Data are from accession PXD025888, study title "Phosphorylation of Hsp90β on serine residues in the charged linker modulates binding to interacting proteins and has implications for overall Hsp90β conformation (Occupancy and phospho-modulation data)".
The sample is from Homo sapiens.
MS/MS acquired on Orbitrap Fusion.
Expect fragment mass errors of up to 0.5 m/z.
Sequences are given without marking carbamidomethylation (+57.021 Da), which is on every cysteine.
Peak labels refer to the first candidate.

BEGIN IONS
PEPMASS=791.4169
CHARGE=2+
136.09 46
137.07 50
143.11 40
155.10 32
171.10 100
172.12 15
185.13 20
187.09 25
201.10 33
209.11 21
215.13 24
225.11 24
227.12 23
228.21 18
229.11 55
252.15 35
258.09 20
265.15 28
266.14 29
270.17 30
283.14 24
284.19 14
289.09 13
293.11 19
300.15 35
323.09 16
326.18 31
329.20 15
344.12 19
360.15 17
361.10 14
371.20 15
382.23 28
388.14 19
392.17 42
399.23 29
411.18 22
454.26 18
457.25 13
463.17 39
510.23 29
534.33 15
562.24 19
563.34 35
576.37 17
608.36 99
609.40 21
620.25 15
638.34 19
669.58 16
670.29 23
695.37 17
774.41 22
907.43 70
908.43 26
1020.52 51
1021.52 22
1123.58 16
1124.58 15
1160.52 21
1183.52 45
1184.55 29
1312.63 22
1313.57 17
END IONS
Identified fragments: y1 +K[Label:13C(6)15N(2)] at 155.10; y2 +Q at 283.14; y3 +V at 382.23; y5 +PE at 608.36; y6 +S at 695.37; y8 +DP at 907.43; y8(2+) at 454.26; y9 +L at 1020.52; y10 +Y at 1183.52; y11 +E at 1312.63; b2 +VA at 171.10; b3 +V at 270.17; b4 +E at 399.23; b5 +Y at 562.24; y1-18 at 137.07; y2-18 at 265.15; y2-17 at 266.14; y7-18 at 774.41; b3-18 at 252.15; a2 at 143.11; a4 at 371.20; a5 at 534.33; Y immonium at 136.09; y5 M+1 at 609.40; y8 M+1 at 908.43; y9 M+1 at 1021.52; y10 M+1 at 1184.55; y11 M+1 at 1313.57
What it could be:
#1 VAVEYLDPSPEVQK[Label:13C(6)15N(2)] 99%
Modified residues: a heavy SILAC label on K14
Theoretical neutral mass: 1580.8177 Da
Intensity explained: 55%
Measured neutral mass: 1580.819 Da